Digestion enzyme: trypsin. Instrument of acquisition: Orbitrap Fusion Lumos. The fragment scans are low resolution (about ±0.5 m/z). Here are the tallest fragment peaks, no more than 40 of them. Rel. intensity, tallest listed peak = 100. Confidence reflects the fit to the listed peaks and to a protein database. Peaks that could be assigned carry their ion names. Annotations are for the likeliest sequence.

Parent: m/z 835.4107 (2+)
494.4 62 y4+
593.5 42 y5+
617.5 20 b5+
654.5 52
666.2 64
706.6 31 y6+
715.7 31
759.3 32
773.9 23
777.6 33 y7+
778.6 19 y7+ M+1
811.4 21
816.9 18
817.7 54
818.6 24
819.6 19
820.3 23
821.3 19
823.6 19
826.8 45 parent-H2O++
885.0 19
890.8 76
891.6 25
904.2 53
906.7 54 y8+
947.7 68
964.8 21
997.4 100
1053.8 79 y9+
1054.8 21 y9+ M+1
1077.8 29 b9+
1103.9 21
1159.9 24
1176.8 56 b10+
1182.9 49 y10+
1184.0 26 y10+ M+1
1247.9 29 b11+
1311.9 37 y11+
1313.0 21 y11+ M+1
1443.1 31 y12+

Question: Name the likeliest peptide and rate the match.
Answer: LNMEEFEALVAEFK
Estimated confidence: confident

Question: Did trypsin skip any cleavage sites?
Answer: None.

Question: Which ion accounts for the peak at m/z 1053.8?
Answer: Peak at m/z 1053.8, assigned y9+: the last 9 residues (FEALVAEFK), charge 1+.

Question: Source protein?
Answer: magnesium-protoporphyrin IX monomethyl ester (oxidative) cyclase (SELMODRAFT_267431, D8RHD5), residues 85 to 98.

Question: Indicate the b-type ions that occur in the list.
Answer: b5, b9, b10 and b11.